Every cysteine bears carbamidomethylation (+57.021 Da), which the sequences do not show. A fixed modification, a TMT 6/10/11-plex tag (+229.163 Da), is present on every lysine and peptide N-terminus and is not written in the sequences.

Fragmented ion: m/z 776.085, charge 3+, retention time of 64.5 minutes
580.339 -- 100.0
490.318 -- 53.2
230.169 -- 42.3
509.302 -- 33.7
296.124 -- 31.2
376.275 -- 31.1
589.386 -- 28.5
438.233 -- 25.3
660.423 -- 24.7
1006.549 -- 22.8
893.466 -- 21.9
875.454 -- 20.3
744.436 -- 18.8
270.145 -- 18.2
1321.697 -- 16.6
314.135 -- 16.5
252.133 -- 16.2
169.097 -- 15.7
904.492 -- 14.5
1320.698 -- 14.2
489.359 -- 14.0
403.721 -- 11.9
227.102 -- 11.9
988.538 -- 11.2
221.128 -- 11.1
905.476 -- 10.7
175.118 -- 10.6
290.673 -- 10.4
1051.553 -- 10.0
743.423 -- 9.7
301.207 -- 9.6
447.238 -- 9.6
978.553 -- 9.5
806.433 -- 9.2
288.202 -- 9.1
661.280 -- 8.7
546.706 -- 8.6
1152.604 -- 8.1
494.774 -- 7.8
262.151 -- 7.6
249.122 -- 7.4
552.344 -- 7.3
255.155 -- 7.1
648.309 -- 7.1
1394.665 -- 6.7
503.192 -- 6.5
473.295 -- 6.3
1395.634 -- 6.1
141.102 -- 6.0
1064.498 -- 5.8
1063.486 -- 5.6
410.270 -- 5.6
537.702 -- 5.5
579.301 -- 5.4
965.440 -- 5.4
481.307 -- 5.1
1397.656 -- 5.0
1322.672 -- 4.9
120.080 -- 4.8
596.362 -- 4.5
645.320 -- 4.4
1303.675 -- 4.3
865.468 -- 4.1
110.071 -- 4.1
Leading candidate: AHAAPESIPATFEDAVNK
Assignment confidence: firm
Competing matches: none
PTMs: only the fixed ones | Calculated mass: 2325.2371 Da | Explained intensity: 82% | Cleavages seen: 13 of 17 | Protein match: NAD-dependent malic enzyme, mitochondrial (Me2, Q99KE1) | Protein positions: 366-383 | Taxon: Mus musculus | Observed mass: 2325.233 Da
Labelled peaks:
mz,ion
376.275,y1
490.318,y2
589.386,y3
660.423,y4
904.492,y6
1051.553,y7
1152.604,y8
1320.698,y10
301.207,b1
509.302,b3
255.155,b3(2+)
580.339,b4
290.673,b4(2+)
806.433,b6
403.721,b6(2+)
893.466,b7
447.238,b7(2+)
1006.549,b8
473.295,y2-NH3
1303.675,y10-NH3
875.454,b7-H2O
438.233,b7-H2O(2+)
988.538,b8-H2O
494.774,b8-H2O(2+)
410.270,a2
481.307,a3
552.344,a4
865.468,a7
978.553,a8
141.102,int(AP-CO)
169.097,int(AP)
221.128,int(TF-CO)
227.102,int(PE)
249.122,int(TF)
252.133,int(PAT-H2O)
270.145,int(PAT)
296.124,int(PES-H2O)
314.135,int(PES)
661.280,int(PATFED)
110.071,H immonium
120.080,F immonium
230.169,tag ion
1321.697,y10 13C

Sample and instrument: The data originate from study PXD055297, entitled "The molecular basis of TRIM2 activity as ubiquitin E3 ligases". Species in the dataset: Homo sapiens and Mus musculus. The sample: method: TMT isobaric labelling, high pH reversed-phase fractionation, nanoLC-MS/MS DDA; fraction: fraction 10. Protein digestion was performed with trypsin. Fragmentation was carried out by HCD.